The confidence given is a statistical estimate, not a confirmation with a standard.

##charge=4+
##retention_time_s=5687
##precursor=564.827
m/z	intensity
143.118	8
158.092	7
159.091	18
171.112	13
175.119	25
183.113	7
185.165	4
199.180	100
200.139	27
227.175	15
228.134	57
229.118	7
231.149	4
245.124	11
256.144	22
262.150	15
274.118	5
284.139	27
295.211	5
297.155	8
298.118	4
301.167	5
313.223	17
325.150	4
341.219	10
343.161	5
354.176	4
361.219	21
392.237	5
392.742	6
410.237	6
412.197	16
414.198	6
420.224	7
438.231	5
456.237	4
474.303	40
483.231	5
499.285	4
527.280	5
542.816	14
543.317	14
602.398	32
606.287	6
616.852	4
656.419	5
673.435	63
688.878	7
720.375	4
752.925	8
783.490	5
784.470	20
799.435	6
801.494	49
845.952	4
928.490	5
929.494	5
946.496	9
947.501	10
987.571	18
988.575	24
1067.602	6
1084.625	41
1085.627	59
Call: IIGGLLDAKGSFPWQAKLVSR
Estimated probability: 99%
Formula: C105H170N28O27 | Calculated monoisotopic mass: 2255.2790 Da | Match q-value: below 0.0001 | Precursor neutral mass: 2255.279 Da | Residues the ladder does not order: L5-F12
Matched peaks: 143.118 int(IG-CO) | 158.092 y1-NH3 | 159.091 Imm-W | 171.112 int(IG) | 175.119 y1 | 199.180 a2 | 200.139 int(AK) | 227.175 b2 | 228.134 int(IGG) | 229.118 int(LD) | 245.124 y2-NH3 | 256.144 int(PW-CO) | 262.150 y2 | 284.139 int(PW) | 313.223 a4 | 341.219 b4 | 361.219 y3 | 412.197 int(PWQ) | 420.224 int(KGSF) | 474.303 y4 | 483.231 int(PWQA) | 542.816 y9 2+ | 543.317 y9 2+ iso1 | 602.398 y5 | 673.435 y6 | 783.490 y7-H2O | 784.470 y7-NH3 | 801.494 y7 | 987.571 y8 | 1067.602 y9-NH3 | 1084.625 y9

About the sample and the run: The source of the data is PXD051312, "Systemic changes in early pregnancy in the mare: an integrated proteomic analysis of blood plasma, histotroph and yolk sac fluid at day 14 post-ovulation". The sample under study is from Equus caballus. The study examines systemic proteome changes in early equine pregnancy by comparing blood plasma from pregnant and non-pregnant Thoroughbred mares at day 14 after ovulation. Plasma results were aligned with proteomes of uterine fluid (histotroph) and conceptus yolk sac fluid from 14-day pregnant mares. Proteins were proteolysed with trypsin. These are HCD spectra.